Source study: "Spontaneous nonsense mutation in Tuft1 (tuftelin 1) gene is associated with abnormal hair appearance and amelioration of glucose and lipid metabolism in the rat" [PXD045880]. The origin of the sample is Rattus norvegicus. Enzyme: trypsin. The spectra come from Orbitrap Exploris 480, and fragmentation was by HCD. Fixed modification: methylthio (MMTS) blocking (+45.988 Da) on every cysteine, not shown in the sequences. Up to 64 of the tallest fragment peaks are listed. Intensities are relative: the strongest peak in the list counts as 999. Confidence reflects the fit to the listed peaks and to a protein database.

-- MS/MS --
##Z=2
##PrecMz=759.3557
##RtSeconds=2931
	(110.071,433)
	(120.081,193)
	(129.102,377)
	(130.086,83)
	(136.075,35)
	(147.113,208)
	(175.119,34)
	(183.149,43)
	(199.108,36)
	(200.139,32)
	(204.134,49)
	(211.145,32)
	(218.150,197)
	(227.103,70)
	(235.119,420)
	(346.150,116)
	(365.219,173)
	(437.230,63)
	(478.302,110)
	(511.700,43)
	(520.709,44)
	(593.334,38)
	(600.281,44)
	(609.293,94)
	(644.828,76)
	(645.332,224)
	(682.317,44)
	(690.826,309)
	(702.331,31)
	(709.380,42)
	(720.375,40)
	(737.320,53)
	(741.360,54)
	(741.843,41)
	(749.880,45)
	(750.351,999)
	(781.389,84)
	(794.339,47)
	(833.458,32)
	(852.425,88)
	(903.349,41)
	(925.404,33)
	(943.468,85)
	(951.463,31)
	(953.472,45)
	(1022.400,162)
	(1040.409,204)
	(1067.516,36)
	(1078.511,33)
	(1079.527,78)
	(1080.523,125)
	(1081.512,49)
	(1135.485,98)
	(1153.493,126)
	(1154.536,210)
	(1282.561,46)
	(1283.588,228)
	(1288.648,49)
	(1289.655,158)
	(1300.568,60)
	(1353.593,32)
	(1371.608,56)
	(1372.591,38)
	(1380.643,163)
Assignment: HPESNTAGMDIFAK
Confidence: confident, 99%
Modified residues: none
Mass error: -0.8 ppm
Taxon: Rattus norvegicus
Peak annotations: 110.071 [Imm-H]; 120.081 [Imm-F]; 129.102 [y1-H2O]; 130.086 [y1-NH3]; 147.113 [y1]; 199.108 [int PE-CO]; 200.139 [y2-H2O]; 218.150 [y2]; 227.103 [int PE]; 235.119 [b2]; 346.150 [b3-H2O]; 365.219 [y3]; 478.302 [y4]; 511.700 [b10-H2O++]; 520.709 [b10++]; 593.334 [y5]; 682.317 [y13-NH3++]; 690.826 [y13++]; 737.320 [b7]; 750.351 [precursor-H2O++]; 781.389 [y7]; 794.339 [b8]; 852.425 [y8]; 953.472 [y9]; 1022.400 [b10-H2O]; 1040.409 [b10]; 1067.516 [y10]; 1135.485 [b11-H2O]; 1153.493 [b11]; 1154.536 [y11]; 1282.561 [b12-H2O]; 1283.588 [y12]; 1300.568 [b12]; 1353.593 [b13-H2O]; 1371.608 [b13]; 1380.643 [y13]